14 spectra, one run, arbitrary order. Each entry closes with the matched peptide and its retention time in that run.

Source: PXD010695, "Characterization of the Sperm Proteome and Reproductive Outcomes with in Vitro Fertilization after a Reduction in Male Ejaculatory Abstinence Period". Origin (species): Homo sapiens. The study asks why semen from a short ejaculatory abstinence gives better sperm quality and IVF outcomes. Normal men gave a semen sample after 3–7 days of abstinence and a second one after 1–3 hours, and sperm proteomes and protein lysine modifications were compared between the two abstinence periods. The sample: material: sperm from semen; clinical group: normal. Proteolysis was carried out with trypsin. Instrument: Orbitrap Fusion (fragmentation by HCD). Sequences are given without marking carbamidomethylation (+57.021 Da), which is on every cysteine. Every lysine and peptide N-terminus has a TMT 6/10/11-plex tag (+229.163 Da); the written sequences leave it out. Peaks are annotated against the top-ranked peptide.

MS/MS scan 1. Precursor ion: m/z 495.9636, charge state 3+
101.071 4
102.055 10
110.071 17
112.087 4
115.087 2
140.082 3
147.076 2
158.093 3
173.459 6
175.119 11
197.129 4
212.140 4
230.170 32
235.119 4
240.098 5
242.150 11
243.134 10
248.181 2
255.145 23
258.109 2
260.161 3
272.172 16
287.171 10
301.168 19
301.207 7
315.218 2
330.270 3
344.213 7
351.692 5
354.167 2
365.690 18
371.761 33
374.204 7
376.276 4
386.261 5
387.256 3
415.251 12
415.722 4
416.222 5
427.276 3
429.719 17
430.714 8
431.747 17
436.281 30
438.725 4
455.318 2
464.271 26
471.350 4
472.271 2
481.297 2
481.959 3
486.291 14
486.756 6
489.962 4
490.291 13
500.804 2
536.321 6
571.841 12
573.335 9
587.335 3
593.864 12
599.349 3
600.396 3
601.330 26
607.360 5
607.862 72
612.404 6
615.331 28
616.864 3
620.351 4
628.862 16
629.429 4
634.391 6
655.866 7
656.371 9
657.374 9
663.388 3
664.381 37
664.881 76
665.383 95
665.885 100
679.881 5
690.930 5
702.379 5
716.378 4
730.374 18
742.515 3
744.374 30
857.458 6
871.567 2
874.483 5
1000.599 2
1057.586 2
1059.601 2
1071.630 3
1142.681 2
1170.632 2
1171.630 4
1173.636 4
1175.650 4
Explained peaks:
102.055 imm(E)
112.087 imm(R-NH3)
158.093 y1-NH3
175.119 y1
230.170 whole tag
255.145 y2-NH3
272.172 y2
315.218 y3²⁺
344.213 b1
371.761 y4²⁺
387.256 a2
415.251 b2
427.276 y5-H2O²⁺
436.281 y5²⁺
486.291 b3
489.962 prec-H2O³⁺
490.291 prec-NH3³⁺
500.804 y6²⁺
536.321 y7²⁺
571.841 y8²⁺
587.335 a4
599.349 b7-NH3²⁺
600.396 ELK internal
607.862 b7²⁺
612.404 y3-NH3
615.331 b4
629.429 y3
716.378 a5
742.515 y4
744.374 b5
857.458 b6
1000.599 y6
1071.630 y7
1142.681 y8
Plausible peptides:
* NAAEELKPR, 99%
Recorded at 15.9 min

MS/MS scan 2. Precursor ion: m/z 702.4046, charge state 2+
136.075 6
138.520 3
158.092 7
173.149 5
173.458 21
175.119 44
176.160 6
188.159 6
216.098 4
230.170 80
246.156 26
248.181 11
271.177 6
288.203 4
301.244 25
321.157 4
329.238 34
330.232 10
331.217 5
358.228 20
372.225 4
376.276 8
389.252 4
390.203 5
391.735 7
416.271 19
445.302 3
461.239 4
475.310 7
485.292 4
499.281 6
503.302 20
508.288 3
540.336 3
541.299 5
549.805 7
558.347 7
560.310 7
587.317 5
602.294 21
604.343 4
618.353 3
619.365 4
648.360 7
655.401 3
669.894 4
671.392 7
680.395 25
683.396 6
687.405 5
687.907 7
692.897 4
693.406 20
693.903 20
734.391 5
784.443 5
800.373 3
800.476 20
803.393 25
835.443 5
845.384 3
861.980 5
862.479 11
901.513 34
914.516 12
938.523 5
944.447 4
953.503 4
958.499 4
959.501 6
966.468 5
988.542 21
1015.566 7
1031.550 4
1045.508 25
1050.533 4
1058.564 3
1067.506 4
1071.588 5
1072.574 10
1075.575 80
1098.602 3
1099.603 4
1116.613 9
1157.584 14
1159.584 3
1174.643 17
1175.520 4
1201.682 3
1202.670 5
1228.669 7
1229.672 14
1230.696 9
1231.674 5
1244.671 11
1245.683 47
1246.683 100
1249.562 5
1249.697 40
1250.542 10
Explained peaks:
158.092 y1-NH3
175.119 y1
230.170 whole tag
271.177 y2-NH3
288.203 y2
301.244 a1
329.238 b1
372.225 y3-NH3
389.252 y3
416.271 b2
475.310 a3
485.292 b3-H2O
503.302 b3
587.317 y5-NH3
604.343 y5
683.396 b5-H2O
693.406 prec-H2O²⁺
693.903 prec-H2O²⁺ iso1
800.476 b6
901.513 y8
914.516 b7
988.542 y9
1015.566 b8
1075.575 y10
1098.602 b9-H2O
1099.603 b9-H2O iso1
1116.613 b9
Plausible peptides:
* VSSPTVNTTLR, 99%
Recorded at 17.8 min

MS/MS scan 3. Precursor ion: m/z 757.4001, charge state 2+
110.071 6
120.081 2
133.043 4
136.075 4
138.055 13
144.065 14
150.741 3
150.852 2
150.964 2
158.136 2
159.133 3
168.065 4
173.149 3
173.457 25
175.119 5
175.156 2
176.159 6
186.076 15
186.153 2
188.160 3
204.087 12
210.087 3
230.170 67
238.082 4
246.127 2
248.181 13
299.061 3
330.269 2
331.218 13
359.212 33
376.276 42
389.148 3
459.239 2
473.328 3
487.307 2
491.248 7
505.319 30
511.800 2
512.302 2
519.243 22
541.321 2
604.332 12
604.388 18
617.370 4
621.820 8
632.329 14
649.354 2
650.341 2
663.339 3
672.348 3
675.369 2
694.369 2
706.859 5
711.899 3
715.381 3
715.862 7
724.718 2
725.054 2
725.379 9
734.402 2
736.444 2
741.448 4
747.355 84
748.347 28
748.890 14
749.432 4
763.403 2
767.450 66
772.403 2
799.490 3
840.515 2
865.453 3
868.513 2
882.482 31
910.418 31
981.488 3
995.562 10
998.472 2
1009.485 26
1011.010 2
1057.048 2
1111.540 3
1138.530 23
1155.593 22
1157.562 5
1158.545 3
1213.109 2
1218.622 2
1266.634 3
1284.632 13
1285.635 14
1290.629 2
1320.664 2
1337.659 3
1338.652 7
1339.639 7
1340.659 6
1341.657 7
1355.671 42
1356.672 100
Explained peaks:
133.043 imm(C(cam))
136.075 imm(Y)
230.170 whole tag
331.218 a1
359.212 b1
376.276 y1
389.148 CID internal
487.307 y2-H2O
491.248 a2
505.319 y2
519.243 b2
604.332 a3
604.388 y3
632.329 b3
747.355 b4
748.890 prec-NH3²⁺
767.450 y4
865.453 y5-NH3
882.482 y5
910.418 b5
981.488 a6
995.562 y6
1009.485 b6
1138.530 b7
1155.593 y7
Plausible peptides:
* ECIDYVEK, 99%
Recorded at 21.3 min

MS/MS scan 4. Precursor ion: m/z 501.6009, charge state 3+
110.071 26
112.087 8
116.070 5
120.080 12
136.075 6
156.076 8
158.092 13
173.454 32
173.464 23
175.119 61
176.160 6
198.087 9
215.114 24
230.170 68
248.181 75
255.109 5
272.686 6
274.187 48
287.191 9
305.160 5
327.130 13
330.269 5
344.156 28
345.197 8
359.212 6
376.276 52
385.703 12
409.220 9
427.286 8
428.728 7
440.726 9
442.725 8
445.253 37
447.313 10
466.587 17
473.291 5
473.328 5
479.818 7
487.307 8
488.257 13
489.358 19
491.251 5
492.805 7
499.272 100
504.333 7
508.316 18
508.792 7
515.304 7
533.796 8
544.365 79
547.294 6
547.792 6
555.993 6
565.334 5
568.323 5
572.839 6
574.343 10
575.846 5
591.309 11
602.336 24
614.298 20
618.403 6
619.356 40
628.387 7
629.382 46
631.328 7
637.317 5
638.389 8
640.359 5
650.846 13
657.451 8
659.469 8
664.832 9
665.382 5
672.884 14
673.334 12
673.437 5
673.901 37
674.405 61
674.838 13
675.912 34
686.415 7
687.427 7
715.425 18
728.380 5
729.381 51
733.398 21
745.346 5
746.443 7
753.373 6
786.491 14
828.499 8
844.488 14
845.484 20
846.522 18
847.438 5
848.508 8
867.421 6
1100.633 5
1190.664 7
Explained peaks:
112.087 imm(R-NH3)
120.080 imm(F)
158.092 y1-NH3
175.119 y1
230.170 whole tag
287.191 b1
305.160 y2-NH3
385.703 b5²⁺
409.220 y3
442.725 b6²⁺
445.253 y7²⁺
491.251 b7²⁺
499.272 b3
547.792 b8²⁺
591.309 b9²⁺
602.336 y5-NH3
614.298 b4
619.356 y5
733.398 y6
753.373 b5-NH3
867.421 b6-NH3
Plausible peptides:
* GPDDRNPISFR, 99%
Recorded at 18.2 min

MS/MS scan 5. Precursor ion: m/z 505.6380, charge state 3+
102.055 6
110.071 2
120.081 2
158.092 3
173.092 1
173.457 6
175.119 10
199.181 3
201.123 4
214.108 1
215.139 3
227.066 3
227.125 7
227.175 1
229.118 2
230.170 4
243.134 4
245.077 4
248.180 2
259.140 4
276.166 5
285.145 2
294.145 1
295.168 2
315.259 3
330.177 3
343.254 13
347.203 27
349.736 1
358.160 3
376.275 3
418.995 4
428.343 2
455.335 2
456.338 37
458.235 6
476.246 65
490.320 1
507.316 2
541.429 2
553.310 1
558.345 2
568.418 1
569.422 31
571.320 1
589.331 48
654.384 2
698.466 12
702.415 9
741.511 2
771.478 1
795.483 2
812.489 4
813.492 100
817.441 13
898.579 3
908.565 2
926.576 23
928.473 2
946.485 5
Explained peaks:
102.055 imm(E)
158.092 y1-NH3
173.092 AT internal
175.119 y1
199.181 II-CO internal
201.123 DL-CO internal
215.139 IE-CO internal
227.066 ED-H2O internal
227.175 II internal
229.118 DL internal
230.170 whole tag
243.134 IE internal
245.077 ED internal
259.140 y2-NH3
276.166 y2
295.168 y5²⁺
315.259 a1
330.177 y3-NH3
343.254 b1
347.203 y3
358.160 IED internal
428.343 a2
456.338 b2
458.235 y4-H2O
476.246 y4
541.429 a3
569.422 b3
571.320 y5-H2O
589.331 y5
698.466 b4
702.415 y6
795.483 b5-H2O
813.492 b5
817.441 y7
898.579 a6
908.565 b6-H2O
926.576 b6
928.473 y8-H2O
946.485 y8
Plausible peptides:
* IIIEDLLEATR, 99%
Recorded at 36.5 min

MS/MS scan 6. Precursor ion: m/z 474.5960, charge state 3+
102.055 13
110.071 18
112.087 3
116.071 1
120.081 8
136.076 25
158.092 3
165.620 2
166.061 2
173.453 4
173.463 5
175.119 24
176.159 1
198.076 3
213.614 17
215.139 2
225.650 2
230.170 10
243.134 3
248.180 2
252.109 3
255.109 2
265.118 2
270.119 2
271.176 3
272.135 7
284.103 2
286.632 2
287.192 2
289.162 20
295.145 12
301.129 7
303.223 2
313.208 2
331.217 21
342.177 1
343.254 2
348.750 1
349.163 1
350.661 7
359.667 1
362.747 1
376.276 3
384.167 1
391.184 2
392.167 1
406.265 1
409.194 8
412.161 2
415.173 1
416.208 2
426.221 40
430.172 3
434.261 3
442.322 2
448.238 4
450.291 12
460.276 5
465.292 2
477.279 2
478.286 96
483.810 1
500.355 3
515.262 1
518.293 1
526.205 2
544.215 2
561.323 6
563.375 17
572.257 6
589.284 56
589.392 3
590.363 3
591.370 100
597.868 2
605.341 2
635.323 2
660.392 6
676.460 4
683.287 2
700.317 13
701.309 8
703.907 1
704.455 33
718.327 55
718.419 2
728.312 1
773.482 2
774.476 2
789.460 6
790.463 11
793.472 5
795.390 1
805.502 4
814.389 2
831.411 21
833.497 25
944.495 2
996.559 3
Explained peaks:
102.055 imm(E)
110.071 imm(H)
112.087 imm(R-NH3)
120.081 imm(F)
136.076 imm(Y)
158.092 y1-NH3
175.119 y1
213.614 y3²⁺
215.139 LE-CO internal
230.170 whole tag
243.134 LE internal
252.109 HN internal
272.135 y2-NH3
286.632 y4-NH3²⁺
289.162 y2
295.145 y4²⁺
301.129 YH internal
303.223 a1
331.217 b1
350.661 y5-H2O²⁺
359.667 y5²⁺
409.194 y3-NH3
412.161 EYH-H2O internal
415.173 YHN internal
416.208 y6²⁺
426.221 y3
430.172 EYH internal
450.291 a2
460.276 b2-H2O
478.286 b2
544.215 EYHN internal
563.375 a3
572.257 y4-NH3
589.284 y4
591.370 b3
676.460 a4
700.317 y5-H2O
704.455 b4
718.327 y5
805.502 a5
814.389 y6-NH3
831.411 y6
833.497 b5
944.495 y7
996.559 b6
Plausible peptides:
* TFLLEYHNR, 99%
Recorded at 22.9 min

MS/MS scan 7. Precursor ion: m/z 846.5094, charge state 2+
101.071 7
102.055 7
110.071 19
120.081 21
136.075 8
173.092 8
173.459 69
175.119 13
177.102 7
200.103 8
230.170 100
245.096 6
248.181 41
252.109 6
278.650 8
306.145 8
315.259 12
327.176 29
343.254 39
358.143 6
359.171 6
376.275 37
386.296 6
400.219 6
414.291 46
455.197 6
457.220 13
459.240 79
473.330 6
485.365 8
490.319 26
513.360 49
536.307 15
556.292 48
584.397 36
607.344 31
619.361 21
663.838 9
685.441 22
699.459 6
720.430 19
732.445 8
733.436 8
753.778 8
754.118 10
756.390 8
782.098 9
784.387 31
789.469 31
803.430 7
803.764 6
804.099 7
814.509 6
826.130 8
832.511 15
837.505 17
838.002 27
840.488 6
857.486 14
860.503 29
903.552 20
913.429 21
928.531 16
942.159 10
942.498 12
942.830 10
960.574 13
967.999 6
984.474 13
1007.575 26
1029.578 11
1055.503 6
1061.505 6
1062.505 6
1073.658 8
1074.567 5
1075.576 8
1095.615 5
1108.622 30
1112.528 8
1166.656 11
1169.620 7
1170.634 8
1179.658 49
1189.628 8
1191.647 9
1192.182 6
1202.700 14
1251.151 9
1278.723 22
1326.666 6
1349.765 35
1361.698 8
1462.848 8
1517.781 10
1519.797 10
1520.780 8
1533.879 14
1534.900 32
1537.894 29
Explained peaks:
102.055 imm(E)
120.081 imm(F)
230.170 whole tag
315.259 a1
343.254 b1
376.275 y1
386.296 a2
414.291 b2
485.365 a3
490.319 y2
513.360 b3
584.397 b4
619.361 y3
685.441 b5
732.445 y4
789.469 y5
814.509 b6-H2O
832.511 b6
837.505 prec-H2O²⁺
838.002 prec-NH3²⁺
860.503 y6
903.552 b7
960.574 b8
1007.575 y7
1073.658 b9
1108.622 y8
1179.658 y9
1202.700 b10
1278.723 y10
1349.765 y11
Plausible peptides:
* LAVATFAGIENK, 99%
Recorded at 30.2 min

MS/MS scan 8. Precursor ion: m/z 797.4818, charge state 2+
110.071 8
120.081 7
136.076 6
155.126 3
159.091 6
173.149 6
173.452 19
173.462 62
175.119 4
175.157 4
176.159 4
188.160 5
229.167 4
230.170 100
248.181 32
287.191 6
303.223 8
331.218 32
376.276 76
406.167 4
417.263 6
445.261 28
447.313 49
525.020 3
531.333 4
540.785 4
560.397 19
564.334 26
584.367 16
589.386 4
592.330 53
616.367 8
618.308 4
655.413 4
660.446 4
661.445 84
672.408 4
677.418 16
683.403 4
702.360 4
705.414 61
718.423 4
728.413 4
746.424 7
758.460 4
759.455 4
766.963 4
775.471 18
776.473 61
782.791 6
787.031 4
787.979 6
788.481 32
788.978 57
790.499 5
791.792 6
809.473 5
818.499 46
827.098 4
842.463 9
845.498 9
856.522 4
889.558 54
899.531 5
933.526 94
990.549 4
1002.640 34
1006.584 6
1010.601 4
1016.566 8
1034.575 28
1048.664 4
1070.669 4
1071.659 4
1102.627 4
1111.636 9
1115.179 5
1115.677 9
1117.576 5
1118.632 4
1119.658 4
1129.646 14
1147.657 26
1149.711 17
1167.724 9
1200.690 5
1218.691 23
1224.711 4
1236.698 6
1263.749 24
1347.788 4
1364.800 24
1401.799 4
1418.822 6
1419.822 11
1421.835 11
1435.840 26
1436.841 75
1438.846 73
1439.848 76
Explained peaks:
120.081 imm(F)
230.170 whole tag
303.223 a1
331.218 b1
376.276 y1
417.263 a2
445.261 b2
447.313 y2
560.397 y3
564.334 a3
592.330 b3
661.445 y4
677.418 a4
705.414 b4
758.460 y5-H2O
776.473 y5
788.481 prec-H2O²⁺
788.978 prec-NH3²⁺
790.499 a5
818.499 b5
889.558 y6
933.526 b6
1002.640 y7
1006.584 a7
1016.566 b7-H2O
1034.575 b7
1119.658 a8
1129.646 b8-H2O
1147.657 b8
1149.711 y8
1200.690 b9-H2O
1218.691 b9
1263.749 y9
Plausible peptides:
* TNFLIDTIAK, 99%
Recorded at 31.6 min

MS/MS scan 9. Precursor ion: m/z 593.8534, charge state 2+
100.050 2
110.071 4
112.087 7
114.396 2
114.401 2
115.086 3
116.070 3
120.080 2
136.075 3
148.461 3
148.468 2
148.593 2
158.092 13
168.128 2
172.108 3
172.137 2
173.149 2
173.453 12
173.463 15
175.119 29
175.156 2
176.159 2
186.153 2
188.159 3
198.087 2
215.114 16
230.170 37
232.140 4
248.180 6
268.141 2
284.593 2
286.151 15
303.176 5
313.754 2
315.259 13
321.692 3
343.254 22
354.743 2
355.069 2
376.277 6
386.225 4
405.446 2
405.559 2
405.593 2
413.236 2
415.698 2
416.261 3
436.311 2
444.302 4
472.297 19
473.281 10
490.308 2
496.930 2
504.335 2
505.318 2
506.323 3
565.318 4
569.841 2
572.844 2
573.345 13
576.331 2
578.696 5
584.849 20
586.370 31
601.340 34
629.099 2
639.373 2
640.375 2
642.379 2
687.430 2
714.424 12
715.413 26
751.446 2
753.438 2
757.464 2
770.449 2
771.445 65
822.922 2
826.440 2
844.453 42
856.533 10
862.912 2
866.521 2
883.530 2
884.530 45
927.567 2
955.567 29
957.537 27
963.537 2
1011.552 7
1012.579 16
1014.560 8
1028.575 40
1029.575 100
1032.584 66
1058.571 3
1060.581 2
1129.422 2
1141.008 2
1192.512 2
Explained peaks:
112.087 imm(R-NH3)
158.092 y1-NH3
175.119 y1
215.114 y2-NH3
230.170 whole tag
232.140 y2
286.151 y3-NH3
303.176 y3
315.259 a1
343.254 b1
416.261 y4
444.302 a2
472.297 b2
473.281 y5
573.345 a3
584.849 prec-H2O²⁺
586.370 y6
601.340 b3
714.424 b4
715.413 y7
753.438 b5-H2O
771.445 b5
826.440 y8-H2O
844.453 y8
856.533 a6
866.521 b6-H2O
884.530 b6
927.567 a7
955.567 b7
1012.579 b8
Plausible peptides:
* LEELGLAGR, 99%
Recorded at 25.5 min

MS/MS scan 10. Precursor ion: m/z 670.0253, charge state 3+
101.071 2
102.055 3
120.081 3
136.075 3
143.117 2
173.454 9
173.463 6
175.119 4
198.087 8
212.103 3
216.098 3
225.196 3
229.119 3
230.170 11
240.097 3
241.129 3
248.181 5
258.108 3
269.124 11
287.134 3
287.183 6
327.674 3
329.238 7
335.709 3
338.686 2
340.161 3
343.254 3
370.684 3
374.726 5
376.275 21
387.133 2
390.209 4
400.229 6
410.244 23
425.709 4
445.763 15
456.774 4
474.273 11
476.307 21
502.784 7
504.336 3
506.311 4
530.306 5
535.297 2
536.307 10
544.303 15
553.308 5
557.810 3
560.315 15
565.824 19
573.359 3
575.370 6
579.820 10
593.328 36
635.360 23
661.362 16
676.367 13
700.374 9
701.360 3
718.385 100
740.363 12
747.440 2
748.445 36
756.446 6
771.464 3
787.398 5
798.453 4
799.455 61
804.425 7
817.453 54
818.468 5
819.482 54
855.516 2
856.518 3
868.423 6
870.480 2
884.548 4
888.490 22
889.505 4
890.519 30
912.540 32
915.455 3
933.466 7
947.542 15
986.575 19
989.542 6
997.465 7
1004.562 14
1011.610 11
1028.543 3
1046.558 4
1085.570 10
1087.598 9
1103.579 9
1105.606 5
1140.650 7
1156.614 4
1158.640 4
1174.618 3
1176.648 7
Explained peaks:
101.071 imm(Q)
102.055 imm(E)
120.081 imm(F)
230.170 whole tag
329.238 b1
338.686 y4-CH4SO²⁺
370.684 y4²⁺
376.275 y1
476.307 b2
536.307 y2
573.359 b3
593.328 y3
676.367 y4-CH4SO
740.363 y4
771.464 a5
799.455 b5
804.425 y5-CH4SO
868.423 y5
884.548 a6
912.540 b6
933.466 y6-CH4SO
997.465 y6
1011.610 b7
1140.650 b8
Plausible peptides:
* VFPPEIVEQM(ox)GCK, 99%
Recorded at 27.5 min

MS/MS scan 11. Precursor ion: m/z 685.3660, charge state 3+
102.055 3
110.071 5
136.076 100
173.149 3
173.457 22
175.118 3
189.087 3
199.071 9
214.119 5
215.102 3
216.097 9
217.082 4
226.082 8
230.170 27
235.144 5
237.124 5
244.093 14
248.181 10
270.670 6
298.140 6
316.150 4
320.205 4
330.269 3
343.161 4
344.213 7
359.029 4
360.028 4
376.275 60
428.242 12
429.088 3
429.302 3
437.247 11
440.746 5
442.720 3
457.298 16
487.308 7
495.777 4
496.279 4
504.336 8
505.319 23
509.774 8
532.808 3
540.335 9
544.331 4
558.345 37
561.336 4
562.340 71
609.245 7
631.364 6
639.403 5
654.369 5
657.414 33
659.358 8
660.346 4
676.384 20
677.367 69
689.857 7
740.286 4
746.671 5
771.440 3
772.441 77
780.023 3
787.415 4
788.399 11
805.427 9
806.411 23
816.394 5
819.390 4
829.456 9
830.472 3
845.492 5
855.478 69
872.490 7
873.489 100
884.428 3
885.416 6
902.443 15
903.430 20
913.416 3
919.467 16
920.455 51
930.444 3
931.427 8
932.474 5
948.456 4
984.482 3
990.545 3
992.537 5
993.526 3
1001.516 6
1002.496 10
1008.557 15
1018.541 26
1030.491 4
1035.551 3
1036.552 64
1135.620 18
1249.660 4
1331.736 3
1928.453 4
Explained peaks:
102.055 imm(E)
136.076 imm(Y)
189.087 DT-CO internal
199.071 DT-H2O internal
214.119 VN internal
215.102 VD internal
216.097 NE-CO internal
217.082 DT internal
226.082 NE-H2O internal
230.170 whole tag
244.093 NE internal
298.140 TVD-H2O internal
316.150 TVD internal
343.161 VNE internal
344.213 b1
376.275 y1
429.302 a2
457.298 b2
487.308 y2-H2O
505.319 y2
509.774 y7²⁺
540.335 b3-H2O
544.331 y3-H2O
558.345 b3
562.340 y3
639.403 b4-H2O
657.414 b4
659.358 y4-NH3
676.384 y4
772.441 b5
787.415 y5-H2O
788.399 y5-NH3
805.427 y5
845.492 a6
855.478 b6-H2O
873.489 b6
902.443 y6-NH3
919.467 y6
1001.516 y7-NH3
1008.557 a7
1018.541 y7
1036.552 b7
1135.620 b8
1249.660 b9
Plausible peptides:
* NLTVDTYVNENGEK, 99%
Recorded at 23.0 min

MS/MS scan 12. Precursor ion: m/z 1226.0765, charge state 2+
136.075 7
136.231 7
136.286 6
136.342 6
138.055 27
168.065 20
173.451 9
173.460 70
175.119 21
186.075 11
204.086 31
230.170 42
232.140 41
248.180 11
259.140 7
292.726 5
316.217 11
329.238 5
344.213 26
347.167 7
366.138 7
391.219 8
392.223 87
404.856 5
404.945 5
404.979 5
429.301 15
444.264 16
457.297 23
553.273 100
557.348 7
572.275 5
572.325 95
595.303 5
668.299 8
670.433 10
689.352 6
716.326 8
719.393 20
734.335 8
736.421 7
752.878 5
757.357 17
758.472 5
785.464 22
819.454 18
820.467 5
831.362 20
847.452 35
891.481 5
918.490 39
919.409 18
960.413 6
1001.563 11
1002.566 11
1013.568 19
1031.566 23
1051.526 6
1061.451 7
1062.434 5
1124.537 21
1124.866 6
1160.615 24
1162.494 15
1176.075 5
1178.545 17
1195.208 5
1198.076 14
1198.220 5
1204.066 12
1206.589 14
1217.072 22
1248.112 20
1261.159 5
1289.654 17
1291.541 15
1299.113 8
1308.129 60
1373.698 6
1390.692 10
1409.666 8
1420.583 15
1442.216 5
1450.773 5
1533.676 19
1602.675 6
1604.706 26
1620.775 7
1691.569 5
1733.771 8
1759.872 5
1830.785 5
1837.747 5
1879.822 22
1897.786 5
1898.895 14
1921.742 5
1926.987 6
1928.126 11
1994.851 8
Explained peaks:
136.075 imm(Y)
175.119 y1
230.170 whole tag
259.140 y2-NH3
316.217 a1
344.213 b1
429.301 a2
457.297 b2
553.273 y5
572.325 b3
668.299 y6
719.393 b4
819.454 a5
831.362 y7
847.452 b5
918.490 b6
960.413 y8
1013.568 b7-H2O
1031.566 b7
1061.451 y9
1160.615 b8
1162.494 y10
1217.072 prec-H2O²⁺
1289.654 b9
1291.541 y11
1390.692 b10
1420.583 y12
1533.676 y13
1604.706 y14
1879.822 y16
1898.895 b14
1994.851 y17
Plausible peptides:
* NLDFQALEETTEYDGGYTR, 99%
Recorded at 31.4 min

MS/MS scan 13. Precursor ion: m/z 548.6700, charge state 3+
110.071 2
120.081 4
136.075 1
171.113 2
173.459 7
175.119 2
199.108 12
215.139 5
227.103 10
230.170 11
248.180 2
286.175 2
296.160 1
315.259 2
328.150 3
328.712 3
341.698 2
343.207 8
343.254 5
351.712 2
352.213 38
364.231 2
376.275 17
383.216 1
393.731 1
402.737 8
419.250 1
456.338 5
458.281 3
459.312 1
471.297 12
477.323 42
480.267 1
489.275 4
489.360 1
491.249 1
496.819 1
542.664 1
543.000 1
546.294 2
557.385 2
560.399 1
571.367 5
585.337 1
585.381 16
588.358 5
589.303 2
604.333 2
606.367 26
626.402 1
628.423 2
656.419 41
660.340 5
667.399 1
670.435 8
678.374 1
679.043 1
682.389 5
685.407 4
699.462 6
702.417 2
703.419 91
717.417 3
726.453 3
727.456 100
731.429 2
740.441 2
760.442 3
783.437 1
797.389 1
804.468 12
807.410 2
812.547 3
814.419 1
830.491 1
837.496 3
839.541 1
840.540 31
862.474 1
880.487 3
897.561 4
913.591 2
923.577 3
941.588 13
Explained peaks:
171.113 TP-CO internal
199.108 TP internal
215.139 IT internal
227.103 PE internal
230.170 whole tag
286.175 AIT internal
315.259 a1
328.150 TPE internal
343.207 y4-H2O²⁺
343.254 b1
352.213 y4²⁺
376.275 y1
393.731 y5-H2O²⁺
402.737 y5²⁺
456.338 b2
459.312 y2-H2O
477.323 y2
542.664 prec-H2O³⁺
543.000 prec-NH3³⁺
557.385 a3
585.381 b3
588.358 y3-H2O
606.367 y3
628.423 a4
656.419 b4
685.407 y4-H2O
699.462 a5
703.419 y4
727.456 b5
804.468 y5
812.547 a6
840.540 b6
913.591 a7
923.577 b7-H2O
941.588 b7
Plausible peptides:
* LLEAAITPETK, 99%
Probable co-eluting peptide: VELVPPTPAEIPR (3+), giving y1 175.119, b2 458.281, b3 571.367, y5 585.337, b4 670.435, y6 682.389, y7 783.437, y8 880.487
Recorded at 27.8 min

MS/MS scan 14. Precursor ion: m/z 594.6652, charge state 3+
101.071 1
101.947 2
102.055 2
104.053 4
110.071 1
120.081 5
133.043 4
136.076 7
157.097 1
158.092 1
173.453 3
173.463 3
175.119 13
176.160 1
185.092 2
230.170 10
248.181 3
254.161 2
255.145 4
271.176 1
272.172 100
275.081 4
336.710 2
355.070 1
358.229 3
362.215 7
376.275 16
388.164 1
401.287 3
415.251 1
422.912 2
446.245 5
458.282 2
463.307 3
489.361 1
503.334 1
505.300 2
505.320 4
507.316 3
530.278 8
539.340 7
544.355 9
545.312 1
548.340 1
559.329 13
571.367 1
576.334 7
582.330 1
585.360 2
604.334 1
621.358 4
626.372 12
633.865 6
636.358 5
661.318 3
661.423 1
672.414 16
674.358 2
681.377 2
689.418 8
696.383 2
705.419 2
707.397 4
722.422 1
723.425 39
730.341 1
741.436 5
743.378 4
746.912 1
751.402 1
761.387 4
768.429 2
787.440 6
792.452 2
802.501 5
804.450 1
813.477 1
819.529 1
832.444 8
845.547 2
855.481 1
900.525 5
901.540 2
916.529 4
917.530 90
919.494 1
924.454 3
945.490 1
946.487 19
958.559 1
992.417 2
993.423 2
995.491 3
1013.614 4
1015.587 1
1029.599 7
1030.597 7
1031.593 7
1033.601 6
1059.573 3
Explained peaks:
133.043 imm(C(cam))
136.076 imm(Y)
230.170 whole tag
362.215 y4²⁺
376.275 y1
388.164 LCN internal
446.245 b2
539.340 y2
559.329 b3
626.372 y3
672.414 b4
705.419 y4-H2O
723.425 y4
804.450 a5
832.444 b5
946.487 b6
1059.573 b7
Plausible peptides:
* TDILCNLPSYK, 99%
Recorded at 29.1 min